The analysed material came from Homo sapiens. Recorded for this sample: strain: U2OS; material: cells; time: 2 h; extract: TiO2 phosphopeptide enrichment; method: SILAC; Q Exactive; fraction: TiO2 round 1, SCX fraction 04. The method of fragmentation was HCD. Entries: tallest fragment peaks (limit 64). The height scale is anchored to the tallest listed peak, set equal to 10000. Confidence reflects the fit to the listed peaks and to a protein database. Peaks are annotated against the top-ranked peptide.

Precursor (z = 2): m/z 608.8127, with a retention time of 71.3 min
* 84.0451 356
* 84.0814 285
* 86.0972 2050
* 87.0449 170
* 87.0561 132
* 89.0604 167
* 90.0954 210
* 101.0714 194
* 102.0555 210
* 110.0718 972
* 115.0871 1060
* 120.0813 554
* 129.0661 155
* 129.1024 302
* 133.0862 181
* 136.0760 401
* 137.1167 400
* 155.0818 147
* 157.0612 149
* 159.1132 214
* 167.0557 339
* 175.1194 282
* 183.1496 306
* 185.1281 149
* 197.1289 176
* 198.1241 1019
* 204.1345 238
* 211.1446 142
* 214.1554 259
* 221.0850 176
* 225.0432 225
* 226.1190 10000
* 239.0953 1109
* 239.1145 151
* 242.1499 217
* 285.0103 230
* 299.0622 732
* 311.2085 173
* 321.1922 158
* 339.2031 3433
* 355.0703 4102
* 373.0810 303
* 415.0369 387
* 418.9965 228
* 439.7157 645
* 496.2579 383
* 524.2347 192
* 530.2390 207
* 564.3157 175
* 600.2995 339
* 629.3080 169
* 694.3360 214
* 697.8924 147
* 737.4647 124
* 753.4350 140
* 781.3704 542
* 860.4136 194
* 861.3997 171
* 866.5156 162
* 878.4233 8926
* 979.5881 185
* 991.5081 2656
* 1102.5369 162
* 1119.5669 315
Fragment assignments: 84.0451 immonium Q-NH3; 86.0972 immonium L/I; 101.0714 immonium Q; 175.1194 y_1; 183.1496 int. LP-CO; 198.1241 a_2; 211.1446 int. LP; 214.1554 int. QL-CO; 226.1190 b_2; 242.1499 int. QL; 311.2085 a_3; 321.1922 b_3-H2O; 339.2031 b_3; 439.7157 y_8^2; 496.2579 y_9^2; 524.2347 y_4; 600.2995 prec-NH3^2; 694.3360 y_6; 781.3704 y_7; 860.4136 y_8-H2O; 861.3997 y_8-NH3; 878.4233 y_8; 991.5081 y_9; 1102.5369 y_10-NH3; 1119.5669 y_10
Leading candidate: PQLPSGLSMMR [99%]
Elemental formula: C51H89N15O15S2
Error: +0.4 ppm
Intensity explained: 68%
Backbone bonds with an ion: 7 of 10
Species: Homo sapiens
Order not shown by the fragments: G6-L7, S8-M10